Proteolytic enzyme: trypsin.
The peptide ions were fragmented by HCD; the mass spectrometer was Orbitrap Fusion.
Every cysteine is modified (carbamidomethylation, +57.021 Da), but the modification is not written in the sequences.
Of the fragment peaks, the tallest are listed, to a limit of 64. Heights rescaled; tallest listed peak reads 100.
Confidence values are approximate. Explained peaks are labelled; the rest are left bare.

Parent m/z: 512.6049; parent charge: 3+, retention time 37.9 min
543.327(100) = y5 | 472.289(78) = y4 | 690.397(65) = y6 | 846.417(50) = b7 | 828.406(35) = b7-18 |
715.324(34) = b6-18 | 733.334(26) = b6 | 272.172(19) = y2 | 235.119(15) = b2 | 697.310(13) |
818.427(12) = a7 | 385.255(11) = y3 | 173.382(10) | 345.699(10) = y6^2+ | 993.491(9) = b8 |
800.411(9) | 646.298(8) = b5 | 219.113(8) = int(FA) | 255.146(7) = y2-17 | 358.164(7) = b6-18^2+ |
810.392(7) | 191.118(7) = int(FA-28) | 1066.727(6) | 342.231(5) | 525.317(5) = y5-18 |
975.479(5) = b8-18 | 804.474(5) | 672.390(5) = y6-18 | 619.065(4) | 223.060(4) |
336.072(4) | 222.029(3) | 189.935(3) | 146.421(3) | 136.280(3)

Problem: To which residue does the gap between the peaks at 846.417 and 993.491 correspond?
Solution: Gap: 147.074 | Match: phenylalanine (F) | Residue mass: 147.068

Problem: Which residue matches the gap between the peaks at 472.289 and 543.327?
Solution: The observed gap, 71.038, agrees with the residue mass of alanine (A), 71.037.

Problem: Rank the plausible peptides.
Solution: HPYTFSLFASIPR
Posterior probability: 99%

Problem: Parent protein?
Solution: Glutathione import ATP-binding protein GsiA (gsiA1, A0A0D8FYT6), residues 248 to 260.

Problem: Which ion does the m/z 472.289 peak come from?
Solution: Peak at m/z 472.289, assigned y4: the last 4 residues (SIPR), charge 1+.

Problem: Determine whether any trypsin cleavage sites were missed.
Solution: No, none.